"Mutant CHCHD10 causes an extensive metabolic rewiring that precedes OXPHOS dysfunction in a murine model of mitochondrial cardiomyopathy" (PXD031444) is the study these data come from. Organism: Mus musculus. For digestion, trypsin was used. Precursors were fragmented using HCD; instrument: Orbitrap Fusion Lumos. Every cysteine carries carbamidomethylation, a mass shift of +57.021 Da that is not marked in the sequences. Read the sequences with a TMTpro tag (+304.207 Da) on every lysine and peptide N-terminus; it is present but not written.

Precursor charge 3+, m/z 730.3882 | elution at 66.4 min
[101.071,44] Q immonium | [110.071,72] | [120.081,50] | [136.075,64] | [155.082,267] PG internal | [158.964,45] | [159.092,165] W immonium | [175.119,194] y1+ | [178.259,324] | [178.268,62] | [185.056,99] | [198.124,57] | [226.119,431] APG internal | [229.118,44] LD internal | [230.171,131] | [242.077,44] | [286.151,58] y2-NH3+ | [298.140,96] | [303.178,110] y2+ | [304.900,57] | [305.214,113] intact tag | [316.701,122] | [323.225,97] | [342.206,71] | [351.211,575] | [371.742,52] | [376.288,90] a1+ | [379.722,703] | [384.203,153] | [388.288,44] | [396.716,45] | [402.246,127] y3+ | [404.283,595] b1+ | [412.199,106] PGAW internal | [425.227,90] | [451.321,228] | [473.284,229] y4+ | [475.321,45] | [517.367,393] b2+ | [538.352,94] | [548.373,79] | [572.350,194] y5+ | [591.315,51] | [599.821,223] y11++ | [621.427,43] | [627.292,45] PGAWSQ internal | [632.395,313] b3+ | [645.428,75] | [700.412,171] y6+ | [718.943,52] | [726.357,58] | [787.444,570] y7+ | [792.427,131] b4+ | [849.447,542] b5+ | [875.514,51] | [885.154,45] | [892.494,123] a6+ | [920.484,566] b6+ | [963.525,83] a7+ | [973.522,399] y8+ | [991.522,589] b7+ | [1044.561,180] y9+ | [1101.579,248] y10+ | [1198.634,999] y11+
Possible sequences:
  VLDCGAAPGAWSQVAVQR [0.99]
Protein: rRNA methyltransferase 2, mitochondrial (Mrm2, Q9CPY0); Residues the ladder does not order: none